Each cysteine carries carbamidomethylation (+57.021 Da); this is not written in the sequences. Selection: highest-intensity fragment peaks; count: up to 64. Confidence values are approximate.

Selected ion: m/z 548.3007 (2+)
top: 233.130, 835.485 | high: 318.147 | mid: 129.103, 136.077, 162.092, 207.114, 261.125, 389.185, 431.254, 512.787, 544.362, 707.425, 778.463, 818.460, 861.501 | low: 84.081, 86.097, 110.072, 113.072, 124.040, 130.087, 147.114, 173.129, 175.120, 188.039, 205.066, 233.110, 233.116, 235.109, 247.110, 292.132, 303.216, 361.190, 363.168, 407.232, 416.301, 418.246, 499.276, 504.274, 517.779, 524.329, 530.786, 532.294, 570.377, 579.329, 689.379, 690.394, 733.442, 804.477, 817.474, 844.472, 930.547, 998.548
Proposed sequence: (+26)-AYGAYQLRK
Certainty: 0.70
Other possibilities: none of these (0.30)
Neutral mass: 1094.587 Da
Ion assignments: 233.130 (a2), 835.485 (y7), 318.147 (b3), 707.425 (y5), 261.125 (b2), 778.463 (y6), 136.077 (immonium Y), 544.362 (y4), 389.185 (b4), 207.114 (internal AY-28), 129.103 (y1-18), 818.460 (y7-17), 292.132 (internal YQ), 361.190 (a4), 147.114 (y1), 416.301 (y3), 418.246 (y7^2), 86.097 (immonium L/I), 84.081 (immonium K-17), 130.087 (y1-17), 235.109 (internal AY), 303.216 (y2), 998.548 (y8), 690.394 (y5-17), 363.168 (internal AYQ)

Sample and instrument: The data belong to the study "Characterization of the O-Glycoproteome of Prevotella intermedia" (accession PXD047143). Organism: Prevotella intermedia ATCC 25611 = DSM 20706. Conditions of this sample: strain: ATCC 25611. The protein sample was treated with trypsin for digestion. Mass spectrometer used: Orbitrap Fusion Lumos.